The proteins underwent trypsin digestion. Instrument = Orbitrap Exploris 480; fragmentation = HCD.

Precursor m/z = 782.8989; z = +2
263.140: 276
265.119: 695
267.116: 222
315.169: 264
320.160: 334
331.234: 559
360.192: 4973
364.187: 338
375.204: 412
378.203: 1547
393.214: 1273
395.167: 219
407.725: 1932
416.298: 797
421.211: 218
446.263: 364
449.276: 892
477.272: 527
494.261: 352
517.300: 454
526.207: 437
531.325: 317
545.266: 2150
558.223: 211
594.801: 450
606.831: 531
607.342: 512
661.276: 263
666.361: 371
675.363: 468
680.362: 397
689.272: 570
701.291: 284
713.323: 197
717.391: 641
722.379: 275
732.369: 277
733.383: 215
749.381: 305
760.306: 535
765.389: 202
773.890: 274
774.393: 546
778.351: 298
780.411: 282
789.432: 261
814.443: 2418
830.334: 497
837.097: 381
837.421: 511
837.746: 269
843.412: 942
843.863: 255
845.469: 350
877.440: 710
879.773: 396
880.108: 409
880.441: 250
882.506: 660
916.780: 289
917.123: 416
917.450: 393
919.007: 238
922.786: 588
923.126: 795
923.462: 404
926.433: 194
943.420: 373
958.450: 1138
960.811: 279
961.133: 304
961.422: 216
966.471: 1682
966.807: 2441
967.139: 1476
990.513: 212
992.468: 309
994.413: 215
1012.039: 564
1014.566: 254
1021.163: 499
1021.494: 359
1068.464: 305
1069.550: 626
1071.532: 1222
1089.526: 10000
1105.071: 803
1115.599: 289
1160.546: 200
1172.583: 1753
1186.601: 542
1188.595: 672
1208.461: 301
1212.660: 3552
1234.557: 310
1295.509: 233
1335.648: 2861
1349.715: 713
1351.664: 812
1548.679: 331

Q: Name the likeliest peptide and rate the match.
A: TKYTLDYYADLAK
Probability: 99%

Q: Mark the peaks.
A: y3 (331.234), b3-H2O (375.204), b3 (393.214), y4 (446.263), b4 (494.261), y5 (517.300), b5 (607.342), y6 (680.362), b6 (722.379), y12^2+ (732.369), prec-H2O^2+ (773.890), prec-NH3^2+ (774.393), y7 (843.412), y8 (958.450), y9 (1071.532), y10 (1172.583), b10 (1234.557), y11 (1335.648)